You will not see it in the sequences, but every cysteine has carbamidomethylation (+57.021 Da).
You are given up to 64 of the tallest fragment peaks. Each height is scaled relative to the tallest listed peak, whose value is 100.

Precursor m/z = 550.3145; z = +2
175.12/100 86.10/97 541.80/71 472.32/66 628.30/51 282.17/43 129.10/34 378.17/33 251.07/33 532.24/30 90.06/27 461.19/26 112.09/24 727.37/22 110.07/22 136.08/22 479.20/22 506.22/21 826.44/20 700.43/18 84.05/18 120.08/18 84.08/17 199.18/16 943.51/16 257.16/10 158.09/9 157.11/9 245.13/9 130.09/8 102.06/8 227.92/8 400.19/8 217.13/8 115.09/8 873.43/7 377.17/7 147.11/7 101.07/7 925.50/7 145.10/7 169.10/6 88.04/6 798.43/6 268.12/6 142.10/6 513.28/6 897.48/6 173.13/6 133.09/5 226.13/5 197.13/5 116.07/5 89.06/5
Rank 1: RNEIDVVVR
Certainty: 99%
Mods: none
Molecular formula: C46H82N16O15
Monoisotopic mass: 1098.6146 Da
Backbone bonds with an ion: 7 of 8
Species: Myxococcus xanthus
Neutral mass: 1098.614 Da
Stretches of unproven order: N2-E3
Peak identities:
175.12/100 [y1] 86.10/97 [Imm-L/I] 541.80/71 [precursor-17(2+)] 472.32/66 [y4] 628.30/51 [b5] 282.17/43 [unassigned] 129.10/34 [unassigned] 378.17/33 [unassigned] 251.07/33 [unassigned] 532.24/30 [unassigned] 90.06/27 [unassigned] 461.19/26 [unassigned] 112.09/24 [Imm-R-17] 727.37/22 [b6] 110.07/22 [unassigned] 136.08/22 [unassigned] 479.20/22 [unassigned] 506.22/21 [unassigned] 826.44/20 [b7] 700.43/18 [y6] 84.05/18 [Imm-E-18] 120.08/18 [unassigned] 84.08/17 [unassigned] 199.18/16 [unassigned] 943.51/16 [y8] 257.16/10 [y2-17] 158.09/9 [y1-17] 157.11/9 [y1-18] 245.13/9 [unassigned] 130.09/8 [unassigned] 102.06/8 [Imm-E] 227.92/8 [unassigned] 400.19/8 [b3] 217.13/8 [unassigned] 115.09/8 [unassigned] 873.43/7 [unassigned] 377.17/7 [unassigned] 147.11/7 [unassigned] 101.07/7 [unassigned] 925.50/7 [b8] 145.10/7 [unassigned] 169.10/6 [unassigned] 88.04/6 [Imm-D] 798.43/6 [unassigned] 268.12/6 [unassigned] 142.10/6 [unassigned] 513.28/6 [b4] 897.48/6 [unassigned] 173.13/6 [unassigned] 133.09/5 [unassigned] 226.13/5 [unassigned] 197.13/5 [unassigned] 116.07/5 [unassigned] 89.06/5 [unassigned]

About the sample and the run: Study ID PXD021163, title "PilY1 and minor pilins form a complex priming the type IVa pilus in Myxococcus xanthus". organism=Myxococcus xanthus DK 1622. Conditions of this sample: strain: DK1622 derivative. Proteins were subjected to digestion with trypsin. Note that the instrument was Q Exactive.